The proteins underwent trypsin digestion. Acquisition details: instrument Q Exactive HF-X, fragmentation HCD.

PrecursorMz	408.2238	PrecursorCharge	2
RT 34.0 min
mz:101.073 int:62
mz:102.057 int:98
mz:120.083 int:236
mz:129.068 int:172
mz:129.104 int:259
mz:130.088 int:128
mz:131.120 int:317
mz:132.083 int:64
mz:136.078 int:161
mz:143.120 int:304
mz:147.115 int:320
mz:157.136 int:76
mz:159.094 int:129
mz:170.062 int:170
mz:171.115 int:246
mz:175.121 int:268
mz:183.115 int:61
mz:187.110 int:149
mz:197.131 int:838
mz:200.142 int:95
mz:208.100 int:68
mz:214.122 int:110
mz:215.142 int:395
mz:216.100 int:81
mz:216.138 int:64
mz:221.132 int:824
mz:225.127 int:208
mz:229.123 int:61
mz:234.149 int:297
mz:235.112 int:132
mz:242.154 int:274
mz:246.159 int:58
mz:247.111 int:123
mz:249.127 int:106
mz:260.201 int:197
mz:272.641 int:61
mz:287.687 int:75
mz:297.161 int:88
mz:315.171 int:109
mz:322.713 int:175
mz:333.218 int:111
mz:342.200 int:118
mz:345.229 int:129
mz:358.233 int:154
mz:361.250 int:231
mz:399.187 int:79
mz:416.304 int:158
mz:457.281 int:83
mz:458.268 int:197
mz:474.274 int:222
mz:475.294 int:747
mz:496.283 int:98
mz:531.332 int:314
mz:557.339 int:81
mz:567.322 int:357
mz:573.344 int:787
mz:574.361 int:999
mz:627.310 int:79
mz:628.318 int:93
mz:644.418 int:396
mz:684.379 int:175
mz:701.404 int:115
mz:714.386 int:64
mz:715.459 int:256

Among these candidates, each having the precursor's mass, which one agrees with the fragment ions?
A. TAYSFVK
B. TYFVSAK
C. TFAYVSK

Candidate C: TFAYVSK.

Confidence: very strong, 99%
Annotation: 120.083 is F immonium; 129.104 is y1-H2O+; 130.088 is y1-NH3+; 136.078 is Y immonium; 147.115 is y1+; 216.138 is y2-H2O+; 221.132 is a2+; 234.149 is y2+; 249.127 is b2+; 333.218 is y3+; 496.283 is y4+; 567.322 is y5+; 714.386 is y6+